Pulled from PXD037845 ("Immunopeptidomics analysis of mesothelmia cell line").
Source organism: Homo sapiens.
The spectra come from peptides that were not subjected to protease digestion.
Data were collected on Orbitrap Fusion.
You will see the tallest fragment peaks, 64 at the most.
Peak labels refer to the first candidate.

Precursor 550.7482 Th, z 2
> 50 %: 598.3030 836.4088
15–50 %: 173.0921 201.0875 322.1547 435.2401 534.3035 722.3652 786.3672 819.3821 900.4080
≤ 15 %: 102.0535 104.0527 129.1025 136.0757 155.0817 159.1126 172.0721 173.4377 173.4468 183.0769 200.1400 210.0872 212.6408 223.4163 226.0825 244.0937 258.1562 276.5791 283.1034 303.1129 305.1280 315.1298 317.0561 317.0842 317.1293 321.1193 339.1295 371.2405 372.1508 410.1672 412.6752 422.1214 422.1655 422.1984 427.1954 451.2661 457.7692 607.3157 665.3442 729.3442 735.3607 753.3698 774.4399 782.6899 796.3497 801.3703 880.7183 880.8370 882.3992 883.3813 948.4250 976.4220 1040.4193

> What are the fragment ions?
ion	m/z
y2 +RM[Oxidation]	322.1547
y3 +I	435.2401
y4 +Y	598.3030
y5 +M	729.3442
y6 +G	786.3672
y7 +N	900.4080
b2 +AE	201.0875
b3 +N	315.1298
b4 +G	372.1508
y2-CH4SO	258.1562
y2-NH3	305.1280
y3-CH4SO	371.2405
y4-CH4SO	534.3035
y5-CH4SO	665.3442
y6-CH4SO	722.3652
y7-CH4SO	836.4088
y7-NH3	883.3813
b2-H2O	183.0769
a2	173.0921
internal NGM	303.1129
imm. M	104.0527
imm. Y	136.0757

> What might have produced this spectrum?
AENGMYIRM[Oxidation]
Match confidence: very strong

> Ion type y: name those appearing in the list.
y2, y3, y4, y5, y6 and y7.

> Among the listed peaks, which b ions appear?
b2, b3 and b4.